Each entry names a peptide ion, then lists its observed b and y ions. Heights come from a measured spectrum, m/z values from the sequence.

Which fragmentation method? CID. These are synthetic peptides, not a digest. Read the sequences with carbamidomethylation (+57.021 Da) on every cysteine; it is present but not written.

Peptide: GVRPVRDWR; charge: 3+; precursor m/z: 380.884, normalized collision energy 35
157.097 130 b2
175.119 120 y1
255.163 20 b5²⁺
313.198 130 b3
316.667 40 y4²⁺
333.214 270 b6²⁺
361.198 999 y2
366.201 170 y5²⁺
390.727 619 b7²⁺
410.251 10 b4
414.727 380 y6²⁺
476.225 290 y3
483.767 80 b8²⁺
492.778 390 y7²⁺
509.319 90 b5
542.312 50 y8²⁺

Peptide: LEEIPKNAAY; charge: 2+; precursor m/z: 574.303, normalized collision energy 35
182.081 180 y1
243.134 230 b2
253.118 40 y2
332.177 10 y6²⁺
355.708 30 b6²⁺
372.177 320 b3
448.248 40 b8²⁺
453.240 20 y8²⁺
483.766 819 b9²⁺
485.261 529 b4
517.761 50 y9²⁺
566.293 110 y5
582.313 10 b5
663.346 999 y6
776.430 110 y7
824.451 10 b7
895.488 100 b8
905.473 310 y8
966.525 579 b9
1034.515 20 y9

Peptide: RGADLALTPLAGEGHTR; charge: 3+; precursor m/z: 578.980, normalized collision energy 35
175.119 10 y1
276.167 30 y2
292.661 10 b6²⁺
300.148 30 y5²⁺
328.659 50 y6²⁺
349.203 40 b7²⁺
364.178 70 y7²⁺
400.194 290 b4
413.226 60 y3
420.720 20 y8²⁺
448.253 90 b9²⁺
469.246 999 y9²⁺
470.247 160 y4
504.795 170 b10²⁺
513.278 130 b5
519.770 150 y10²⁺
540.314 110 b11²⁺
568.825 60 b12²⁺
584.315 170 b6
599.290 70 y5
611.831 20 y12²⁺
633.346 20 b13²⁺
656.311 500 y6
661.857 30 b14²⁺
668.373 70 y13²⁺
697.399 400 b7
725.886 40 y14²⁺
727.348 360 y7
730.386 60 b15²⁺
761.405 40 y15²⁺
780.910 210 b16²⁺
789.915 20 y16²⁺
798.447 639 b8
840.432 100 y8
895.500 10 b9
937.485 410 y9
1008.584 40 b10
1038.533 20 y10
1079.621 10 b11

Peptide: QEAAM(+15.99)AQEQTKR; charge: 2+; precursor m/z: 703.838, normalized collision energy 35
258.108 333 b2
303.214 133 y2
404.262 133 y3
430.733 67 y7²⁺
504.251 200 y8²⁺
532.320 733 y4
575.288 733 y10²⁺
639.809 400 y11²⁺
661.363 466 y5
746.314 133 b7
789.421 266 y6
860.458 999 y7
875.356 266 b8
1003.415 67 b9
1007.494 266 y8
1078.531 133 y9
1104.463 67 b10
1149.568 200 y10
1232.558 133 b11

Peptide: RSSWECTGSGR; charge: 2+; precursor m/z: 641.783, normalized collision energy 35
244.140 83 b2
319.172 166 y3
331.172 83 b3
376.194 250 y4
477.242 250 y5
517.252 333 b4
526.217 166 b9²⁺
563.733 166 y10²⁺
637.272 500 y6
646.294 333 b5
766.315 250 y7
806.325 333 b6
907.373 416 b7
952.394 250 y8
964.394 416 b8
1039.426 500 y9
1051.426 583 b9
1108.448 749 b10
1126.458 999 y10